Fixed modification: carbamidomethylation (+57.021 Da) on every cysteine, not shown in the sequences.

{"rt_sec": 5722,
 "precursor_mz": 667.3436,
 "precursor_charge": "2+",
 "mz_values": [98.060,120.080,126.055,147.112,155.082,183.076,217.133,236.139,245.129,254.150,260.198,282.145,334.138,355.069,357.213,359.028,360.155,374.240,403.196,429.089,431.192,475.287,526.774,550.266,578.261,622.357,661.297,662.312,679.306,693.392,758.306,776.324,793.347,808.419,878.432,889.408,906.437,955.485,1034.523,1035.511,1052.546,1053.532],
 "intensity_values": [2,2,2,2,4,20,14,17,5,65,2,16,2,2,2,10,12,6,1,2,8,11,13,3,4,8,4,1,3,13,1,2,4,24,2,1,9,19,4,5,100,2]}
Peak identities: y(1) +K = 147.112 | y(2) +L = 260.198 | y(3) +N = 374.240 | y(4) +T = 475.287 | y(5) +F = 622.357 | y(6) +A = 693.392 | y(7) +D = 808.419 | y(8) +F = 955.485 | y(9) +P = 1052.546 | y(9)²⁺ = 526.774 | b(1) +[+27.9949]-P = 126.055 | b(2) +G = 183.076 | b(3) +V = 282.145 | y(3)-NH3 = 357.213 | y(9)-H2O = 1034.523 | y(9)-NH3 = 1035.511 | a(1) = 98.060 | a(2) = 155.082 | a(3) = 254.150 | int. PF-CO = 217.133 | int. PF = 245.129 | int. FDA = 334.138 | int. PFD = 360.155 | int. PFDA = 431.192 | int. PFDAF = 578.261 | int. PFDAFT = 679.306 | imm F = 120.080
Best match: [+27.9949]-PGVPFDAFTNLK
Estimated probability: 0.85
Calculated mass: 1332.6714 Da; Precursor mass error: +0.9 ppm; Matched intensity: 86%; Bond coverage: 11 of 11; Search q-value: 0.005; Protein: Uncharacterized protein (SMACR_03483, A0A8S8ZQJ9); Residues: 2-13; Organism: Sordaria macrospora; Observed mass: 1332.673 Da; Order not shown by the fragments: none

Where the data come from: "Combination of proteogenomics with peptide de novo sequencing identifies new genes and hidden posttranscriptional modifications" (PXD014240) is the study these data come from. The sample was prepared from Sordaria macrospora. The digesting enzyme was trypsin.